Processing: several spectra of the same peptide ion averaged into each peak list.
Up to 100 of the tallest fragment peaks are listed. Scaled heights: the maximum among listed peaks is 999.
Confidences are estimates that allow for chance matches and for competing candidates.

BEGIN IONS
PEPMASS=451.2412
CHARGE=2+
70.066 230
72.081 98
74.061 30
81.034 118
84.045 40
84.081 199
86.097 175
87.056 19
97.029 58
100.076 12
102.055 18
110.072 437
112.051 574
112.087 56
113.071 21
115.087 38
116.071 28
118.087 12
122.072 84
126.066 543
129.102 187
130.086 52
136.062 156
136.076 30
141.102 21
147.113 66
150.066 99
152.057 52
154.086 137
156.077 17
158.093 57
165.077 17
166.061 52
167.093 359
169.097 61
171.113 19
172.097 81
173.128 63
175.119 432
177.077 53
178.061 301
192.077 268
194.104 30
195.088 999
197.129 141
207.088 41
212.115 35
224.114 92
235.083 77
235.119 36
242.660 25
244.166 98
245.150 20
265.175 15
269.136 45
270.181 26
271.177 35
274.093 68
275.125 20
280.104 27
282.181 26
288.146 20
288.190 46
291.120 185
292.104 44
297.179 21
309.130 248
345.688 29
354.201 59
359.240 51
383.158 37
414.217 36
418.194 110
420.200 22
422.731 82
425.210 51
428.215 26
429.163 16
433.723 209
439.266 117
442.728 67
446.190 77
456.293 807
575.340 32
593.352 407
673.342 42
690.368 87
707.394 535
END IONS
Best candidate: GHNHPAIR (confident)
Mods: none | Elemental formula: C38H60N16O10 | Monoisotopic mass: 900.4678 Da | Explained intensity: 56% | Protein: Glutamate-1-semialdehyde 2,1-aminomutase (hemL, P23893) | Residues: 65-72 | Species: Escherichia coli | Residues the ladder does not order: A6-I7
Explained peaks:
- 195.09: b2
- 456.29: y4
- 707.39: y6
- 110.07: imm. H
- 175.12: y1
- 593.35: y5
- 167.09: a2
- 309.13: b3
- 70.07: imm. P
- 291.12: b3-H2O
- 86.10: imm. L/I
- 439.27: y4-NH3
- 418.19: a4
- 690.37: y6-NH3
- 422.73: y7++
- 446.19: b4
- 442.73: precursor-NH3++
- 169.10: int(PA)
- 354.20: y6++
- 158.09: y1-NH3
- 112.09: imm. R-NH3
- 177.08: b2-H2O
- 359.24: y3
- 292.10: b3-NH3
- 235.12: int(HP)
- 414.22: y7-NH3++
- 271.18: y2-NH3
- 345.69: y6-NH3++
- 282.18: int(PAI)
- 420.20: int(NHPA)
- 141.10: int(PA-CO)
- 297.18: y5++
- 87.06: imm. N
- 429.16: b4-NH3

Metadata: The analysed material came from Escherichia coli. Ion dissociation was performed by HCD.